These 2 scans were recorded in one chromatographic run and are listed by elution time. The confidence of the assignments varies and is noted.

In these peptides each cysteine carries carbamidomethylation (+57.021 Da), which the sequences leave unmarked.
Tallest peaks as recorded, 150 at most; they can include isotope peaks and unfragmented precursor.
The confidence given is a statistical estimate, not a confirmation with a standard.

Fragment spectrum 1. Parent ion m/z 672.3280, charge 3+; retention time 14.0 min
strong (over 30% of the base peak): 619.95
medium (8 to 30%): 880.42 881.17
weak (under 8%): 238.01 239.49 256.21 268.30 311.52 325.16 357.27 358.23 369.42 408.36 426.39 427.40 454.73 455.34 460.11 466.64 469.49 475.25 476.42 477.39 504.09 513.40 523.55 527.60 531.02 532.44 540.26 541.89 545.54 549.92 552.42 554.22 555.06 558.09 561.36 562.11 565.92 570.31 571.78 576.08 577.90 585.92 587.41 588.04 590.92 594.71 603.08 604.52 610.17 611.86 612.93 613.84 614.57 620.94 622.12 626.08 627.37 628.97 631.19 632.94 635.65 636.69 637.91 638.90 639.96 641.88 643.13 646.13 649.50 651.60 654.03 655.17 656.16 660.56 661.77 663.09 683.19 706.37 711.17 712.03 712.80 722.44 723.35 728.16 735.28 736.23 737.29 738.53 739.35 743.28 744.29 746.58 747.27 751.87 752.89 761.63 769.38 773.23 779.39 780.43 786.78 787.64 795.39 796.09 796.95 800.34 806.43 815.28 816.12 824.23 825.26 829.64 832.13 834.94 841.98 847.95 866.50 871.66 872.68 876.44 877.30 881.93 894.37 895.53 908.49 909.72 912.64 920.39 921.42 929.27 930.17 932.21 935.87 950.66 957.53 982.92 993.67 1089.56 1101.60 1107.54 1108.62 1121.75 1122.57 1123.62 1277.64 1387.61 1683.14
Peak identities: no ion series assigned
Matches: none found

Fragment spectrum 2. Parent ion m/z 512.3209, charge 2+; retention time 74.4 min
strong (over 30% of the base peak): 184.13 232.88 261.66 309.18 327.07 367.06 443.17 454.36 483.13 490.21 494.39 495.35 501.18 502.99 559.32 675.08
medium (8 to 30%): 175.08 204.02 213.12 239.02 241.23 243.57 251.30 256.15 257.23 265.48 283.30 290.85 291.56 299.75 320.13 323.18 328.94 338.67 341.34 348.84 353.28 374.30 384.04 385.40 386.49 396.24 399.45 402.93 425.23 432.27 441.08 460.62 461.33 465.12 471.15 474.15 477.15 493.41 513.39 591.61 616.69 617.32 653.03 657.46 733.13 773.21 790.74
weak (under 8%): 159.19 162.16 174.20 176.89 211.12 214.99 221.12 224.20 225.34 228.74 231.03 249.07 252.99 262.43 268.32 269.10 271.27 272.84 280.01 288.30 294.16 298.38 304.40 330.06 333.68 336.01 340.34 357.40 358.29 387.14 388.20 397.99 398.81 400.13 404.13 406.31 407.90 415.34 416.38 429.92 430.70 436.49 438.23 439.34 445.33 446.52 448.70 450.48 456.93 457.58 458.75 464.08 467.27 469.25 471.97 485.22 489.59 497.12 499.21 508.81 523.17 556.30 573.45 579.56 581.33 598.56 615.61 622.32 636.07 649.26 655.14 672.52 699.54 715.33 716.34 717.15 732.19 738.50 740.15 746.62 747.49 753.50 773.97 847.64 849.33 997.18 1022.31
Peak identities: no ion series assigned
Matches: no peptide assigned

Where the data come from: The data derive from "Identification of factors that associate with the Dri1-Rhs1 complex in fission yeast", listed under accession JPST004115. Sample origin: Schizosaccharomyces pombe. Conditions of this sample: treatment: Dri1-Rhs1 complex pull-down. Digest: trypsin. Analysis was carried out on LTQ Orbitrap. Fragment masses are of low resolution, good to about 0.5 m/z.